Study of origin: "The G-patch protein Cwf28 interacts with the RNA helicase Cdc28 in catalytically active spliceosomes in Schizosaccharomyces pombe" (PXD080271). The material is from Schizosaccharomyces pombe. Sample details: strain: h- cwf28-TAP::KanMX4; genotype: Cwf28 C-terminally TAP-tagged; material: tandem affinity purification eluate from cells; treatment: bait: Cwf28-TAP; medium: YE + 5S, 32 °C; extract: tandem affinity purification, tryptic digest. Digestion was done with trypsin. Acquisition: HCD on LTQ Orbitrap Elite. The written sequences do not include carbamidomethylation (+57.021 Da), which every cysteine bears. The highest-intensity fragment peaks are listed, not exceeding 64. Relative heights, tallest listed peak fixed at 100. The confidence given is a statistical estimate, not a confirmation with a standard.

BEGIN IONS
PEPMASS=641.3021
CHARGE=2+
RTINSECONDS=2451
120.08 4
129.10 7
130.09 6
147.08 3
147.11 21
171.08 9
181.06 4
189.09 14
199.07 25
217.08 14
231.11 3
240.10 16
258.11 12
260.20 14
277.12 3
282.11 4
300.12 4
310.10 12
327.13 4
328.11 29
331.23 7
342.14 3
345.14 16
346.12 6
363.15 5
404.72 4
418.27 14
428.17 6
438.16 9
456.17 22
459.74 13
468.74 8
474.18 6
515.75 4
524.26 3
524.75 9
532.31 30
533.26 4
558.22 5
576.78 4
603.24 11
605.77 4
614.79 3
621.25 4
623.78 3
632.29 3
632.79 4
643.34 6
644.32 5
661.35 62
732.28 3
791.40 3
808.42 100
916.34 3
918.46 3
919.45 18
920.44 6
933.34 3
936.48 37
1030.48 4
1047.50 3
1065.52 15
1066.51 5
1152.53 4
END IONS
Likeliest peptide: ESEQFENSALK - 99%
Elemental formula: C54H84N14O22; Mass error: +0.9 ppm; Share of listed intensity explained: 85%; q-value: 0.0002; Protein: Pre-mRNA-splicing factor cwf24 (cwf24, Q9P6R8); Residues: 82-92; Order taken from the database: none
Interpreted peaks:
y1	147.11
y2	260.20
y3	331.23
y4	418.27
y5	532.31
y6	661.35
y7	808.42
y7++	404.72
y8	936.48
y8++	468.74
y9	1065.52
y9++	533.26
y10++	576.78
b2	217.08
b3	346.12
b4	474.18
b5	621.25
y1-H2O	129.10
y1-NH3	130.09
y6-H2O	643.34
y6-NH3	644.32
y8-H2O	918.46
y8-NH3	919.45
y8-H2O++	459.74
y9-H2O	1047.50
y9-H2O++	524.26
y9-NH3++	524.75
b2-H2O	199.07
b3-H2O	328.11
b4-H2O	456.17
b5-H2O	603.24
b6-H2O	732.28
a2	189.09
parent-H2O++	632.29
parent-NH3++	632.79
internal EQ-H2O	240.10
internal EQ	258.11
internal FE	277.12
internal SEQ-H2O	327.13
internal SEQ	345.14
immonium F	120.08